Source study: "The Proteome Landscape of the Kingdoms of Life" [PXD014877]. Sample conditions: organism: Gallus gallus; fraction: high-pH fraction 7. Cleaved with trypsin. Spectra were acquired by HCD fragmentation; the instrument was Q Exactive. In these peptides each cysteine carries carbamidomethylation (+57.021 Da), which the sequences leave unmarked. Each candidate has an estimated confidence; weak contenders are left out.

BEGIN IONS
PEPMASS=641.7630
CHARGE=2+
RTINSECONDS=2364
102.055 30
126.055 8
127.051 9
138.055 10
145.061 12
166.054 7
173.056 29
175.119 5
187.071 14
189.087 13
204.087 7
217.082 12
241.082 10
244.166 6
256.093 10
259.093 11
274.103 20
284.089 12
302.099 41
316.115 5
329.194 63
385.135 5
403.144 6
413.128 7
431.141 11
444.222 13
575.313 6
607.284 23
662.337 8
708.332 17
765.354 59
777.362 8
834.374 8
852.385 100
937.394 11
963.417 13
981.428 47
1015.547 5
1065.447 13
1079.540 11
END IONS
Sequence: DGEESGTYDGPR
Match confidence: secure
Modified residues: none | Molecular formula: C51H75N15O24 | Explained intensity: 82% | Species: Gallus gallus | Observed mass: 1281.511 Da | Stretches of unproven order: D1-G2, G10-P11
Interpreted peaks: [(175.119, "y1"), (329.194, "y3"), (444.222, "y4"), (607.284, "y5"), (708.332, "y6"), (765.354, "y7"), (852.385, "y8"), (981.428, "y9"), (173.056, "b2"), (302.099, "b3"), (431.141, "b4"), (834.374, "y8-H2O"), (963.417, "y9-H2O"), (284.089, "b3-H2O"), (413.128, "b4-H2O"), (145.061, "a2"), (274.103, "a3"), (403.144, "a4"), (187.071, "int(GE)"), (189.087, "int(ES-CO)"), (217.082, "int(ES)"), (241.082, "int(EE-H2O)"), (259.093, "int(EE)"), (316.115, "int(GEE)"), (102.055, "imm. E")]